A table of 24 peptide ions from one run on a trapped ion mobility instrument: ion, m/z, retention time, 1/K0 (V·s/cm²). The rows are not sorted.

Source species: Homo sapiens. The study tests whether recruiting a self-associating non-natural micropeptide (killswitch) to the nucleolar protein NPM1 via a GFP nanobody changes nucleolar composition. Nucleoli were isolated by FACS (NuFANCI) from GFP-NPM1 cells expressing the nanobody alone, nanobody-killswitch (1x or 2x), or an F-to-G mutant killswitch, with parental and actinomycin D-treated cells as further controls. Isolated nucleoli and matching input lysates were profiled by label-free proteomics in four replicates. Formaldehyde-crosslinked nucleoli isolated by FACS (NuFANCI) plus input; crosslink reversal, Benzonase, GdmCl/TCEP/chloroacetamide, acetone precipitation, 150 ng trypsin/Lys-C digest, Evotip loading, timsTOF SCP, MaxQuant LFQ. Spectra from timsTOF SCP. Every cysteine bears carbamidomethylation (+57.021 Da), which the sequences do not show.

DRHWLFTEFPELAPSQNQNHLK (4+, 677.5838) RT 44.9 min; 1/K0 = 0.952
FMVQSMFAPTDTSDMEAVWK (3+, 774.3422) RT 55.1 min; 1/K0 = 0.969
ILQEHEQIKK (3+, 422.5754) RT 11.9 min; 1/K0 = 0.712
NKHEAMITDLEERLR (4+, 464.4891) RT 32.4 min; 1/K0 = 0.786
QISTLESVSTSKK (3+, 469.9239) RT 18.7 min; 1/K0 = 0.787
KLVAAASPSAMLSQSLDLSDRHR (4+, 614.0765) RT 38.6 min; 1/K0 = 0.901
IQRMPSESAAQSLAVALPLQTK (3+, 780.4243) RT 43.0 min; 1/K0 = 1.040
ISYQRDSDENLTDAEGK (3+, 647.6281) RT 18.5 min; 1/K0 = 0.848
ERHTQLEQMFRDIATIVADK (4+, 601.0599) RT 56.3 min; 1/K0 = 0.848
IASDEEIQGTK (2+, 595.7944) RT 14.3 min; 1/K0 = 0.892
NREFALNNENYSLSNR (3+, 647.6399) RT 28.4 min; 1/K0 = 0.849
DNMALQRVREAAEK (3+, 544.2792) RT 24.0 min; 1/K0 = 0.810
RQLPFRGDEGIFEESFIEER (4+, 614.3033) RT 42.6 min; 1/K0 = 0.907
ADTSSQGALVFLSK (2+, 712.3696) RT 38.9 min; 1/K0 = 0.991
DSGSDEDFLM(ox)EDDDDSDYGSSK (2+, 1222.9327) RT 29.5 min; 1/K0 = 1.230
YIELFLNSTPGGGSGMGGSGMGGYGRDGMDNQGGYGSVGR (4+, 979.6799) RT 46.0 min; 1/K0 = 1.133
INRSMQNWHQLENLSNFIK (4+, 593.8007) RT 43.9 min; 1/K0 = 0.857
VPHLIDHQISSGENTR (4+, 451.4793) RT 20.7 min; 1/K0 = 0.776
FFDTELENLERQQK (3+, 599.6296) RT 38.8 min; 1/K0 = 0.867
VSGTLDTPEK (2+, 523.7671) RT 14.9 min; 1/K0 = 0.830
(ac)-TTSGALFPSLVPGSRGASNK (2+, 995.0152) RT 45.0 min; 1/K0 = 1.235
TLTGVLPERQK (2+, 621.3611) RT 22.0 min; 1/K0 = 0.961
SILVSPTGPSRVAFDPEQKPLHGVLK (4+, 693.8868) RT 38.5 min; 1/K0 = 0.954
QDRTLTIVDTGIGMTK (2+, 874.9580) RT 36.7 min; 1/K0 = 1.104